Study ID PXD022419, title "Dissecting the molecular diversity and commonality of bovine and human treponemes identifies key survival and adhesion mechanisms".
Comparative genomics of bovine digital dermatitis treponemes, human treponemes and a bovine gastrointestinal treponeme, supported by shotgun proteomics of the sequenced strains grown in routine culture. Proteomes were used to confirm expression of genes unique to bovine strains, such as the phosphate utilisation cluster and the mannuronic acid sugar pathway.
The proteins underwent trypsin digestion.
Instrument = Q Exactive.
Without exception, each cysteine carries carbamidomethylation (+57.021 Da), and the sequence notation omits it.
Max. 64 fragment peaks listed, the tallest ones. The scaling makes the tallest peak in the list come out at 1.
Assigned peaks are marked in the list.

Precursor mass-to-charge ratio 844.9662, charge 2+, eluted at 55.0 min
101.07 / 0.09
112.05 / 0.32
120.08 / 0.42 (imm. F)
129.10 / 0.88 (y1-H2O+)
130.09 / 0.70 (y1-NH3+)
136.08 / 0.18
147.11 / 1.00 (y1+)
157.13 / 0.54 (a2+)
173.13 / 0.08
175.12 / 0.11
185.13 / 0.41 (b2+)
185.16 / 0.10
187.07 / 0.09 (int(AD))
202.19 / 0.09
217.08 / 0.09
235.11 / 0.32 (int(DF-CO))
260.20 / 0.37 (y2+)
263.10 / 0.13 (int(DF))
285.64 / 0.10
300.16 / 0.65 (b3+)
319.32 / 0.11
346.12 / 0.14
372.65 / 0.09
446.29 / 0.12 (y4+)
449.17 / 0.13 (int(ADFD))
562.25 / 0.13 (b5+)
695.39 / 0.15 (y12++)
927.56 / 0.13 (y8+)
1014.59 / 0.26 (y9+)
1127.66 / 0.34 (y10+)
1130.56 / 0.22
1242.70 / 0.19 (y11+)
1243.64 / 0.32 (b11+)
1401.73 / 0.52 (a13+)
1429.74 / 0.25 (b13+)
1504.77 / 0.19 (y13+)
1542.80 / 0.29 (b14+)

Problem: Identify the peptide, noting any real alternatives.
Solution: IADFDLSIRPDSVLK
Reliability: secure
Alternatives: none close

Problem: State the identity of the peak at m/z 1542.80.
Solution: The ion observed at m/z 1542.80 is b14+. It represents the first 14 residues (IADFDLSIRPDSVL), charge 1+.

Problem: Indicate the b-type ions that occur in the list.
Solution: b2, b3, b5, b11, b13 and b14.